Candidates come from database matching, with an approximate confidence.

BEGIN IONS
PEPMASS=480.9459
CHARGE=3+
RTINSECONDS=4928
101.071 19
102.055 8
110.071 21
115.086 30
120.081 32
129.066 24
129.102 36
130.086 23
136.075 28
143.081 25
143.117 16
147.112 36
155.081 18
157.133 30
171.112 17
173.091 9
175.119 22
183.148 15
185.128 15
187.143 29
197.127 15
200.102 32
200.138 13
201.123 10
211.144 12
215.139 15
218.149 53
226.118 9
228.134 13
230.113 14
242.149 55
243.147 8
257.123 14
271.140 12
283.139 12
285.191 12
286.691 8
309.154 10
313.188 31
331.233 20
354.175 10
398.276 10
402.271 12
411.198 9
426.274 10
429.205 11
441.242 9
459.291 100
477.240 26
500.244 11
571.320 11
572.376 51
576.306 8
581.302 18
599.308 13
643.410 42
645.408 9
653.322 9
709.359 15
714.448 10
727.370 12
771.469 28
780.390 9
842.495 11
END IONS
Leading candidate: AATQGAVAGAALGALAK
Conf.: confident, 99%
Modifications: none
Calculated mass: 1439.8096 Da
Matched intensity: 75%
Annotated peaks:
mz,ion
459.29,y5
242.15,int AVA
218.15,y2
572.38,y6
643.41,y7
129.10,y1-H2O
147.11,y1
200.10,int AGA
313.19,int GAAL
115.09,a2
157.13,int AL-CO
771.47,y9
143.08,b2
129.07,int GA
130.09,y1-NH3
331.23,y3
101.07,imm(Q)
581.30,b7-H2O
155.08,int AT-H2O
171.11,int AV
143.12,int AV-CO
709.36,b9-H2O
185.13,int AL
230.11,int TQ
257.12,int QGA
599.31,b7
228.13,int GAV
200.14,y2-H2O
402.27,y4
271.14,int AGAA
727.37,b9
500.24,b6
571.32,a7
429.21,b5
714.45,y8
201.12,y2-NH3
354.18,b4-H2O
653.32,b8-NH3
226.12,b3-H2O
173.09,int AT
411.20,b5-H2O
780.39,b10-H2O
286.69,y6++

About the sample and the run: Protease for the digest: trypsin. Spectra from Q Exactive, fragmentation method HCD.